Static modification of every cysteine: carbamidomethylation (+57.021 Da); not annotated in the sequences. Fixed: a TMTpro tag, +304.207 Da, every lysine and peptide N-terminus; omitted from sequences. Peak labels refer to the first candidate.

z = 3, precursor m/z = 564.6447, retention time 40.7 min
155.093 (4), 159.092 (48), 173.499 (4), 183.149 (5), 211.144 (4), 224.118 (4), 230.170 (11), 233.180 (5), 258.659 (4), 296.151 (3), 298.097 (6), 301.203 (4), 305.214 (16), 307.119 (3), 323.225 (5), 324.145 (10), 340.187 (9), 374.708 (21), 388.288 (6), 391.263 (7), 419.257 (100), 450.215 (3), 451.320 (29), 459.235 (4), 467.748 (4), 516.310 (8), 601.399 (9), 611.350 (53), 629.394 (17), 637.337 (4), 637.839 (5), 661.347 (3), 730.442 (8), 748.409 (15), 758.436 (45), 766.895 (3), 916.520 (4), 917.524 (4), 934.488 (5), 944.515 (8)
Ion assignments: y1 +K (451.320), y2 +C (611.350), y3 +H (748.409), y3++ (374.708), y4 +W (934.488), y4++ (467.748), y7++ +PLE (637.337), b1 +N (419.257), b2 +P (516.310), b3 +L (629.394), b4 +E (758.436), b5 +W (944.515), y4-NH3++ (459.235), a1 (391.263), a3 (601.399), a4 (730.442), a5 (916.520), int PL-CO (183.149), int PL (211.144), int WH-CO (296.151), int HC (298.097), int WH (324.145), int PLE (340.187), imm W (159.092), cleaved tag (305.214), y7++ iso1 (637.839), a5 iso1 (917.524)
ID: NPLEWHCK
Confidence: almost certain
Other contenders: none
Modified residues: only the fixed ones
Molecular formula: C64[13C]14H120N16[15N]4O19S
Explained intensity: 89%
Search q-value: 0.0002
From protein: Neurofibromin (Nf1, P97526)
Residues: 2346-2353
Species: Rattus norvegicus
Measured neutral mass: 1690.912 Da
Order not fixed by the main ion series: none

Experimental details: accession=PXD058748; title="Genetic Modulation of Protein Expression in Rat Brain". The sample derives from Rattus norvegicus. Sample details: material: whole brain. Enzyme used for proteolysis: trypsin. Measured on Orbitrap Fusion (HCD).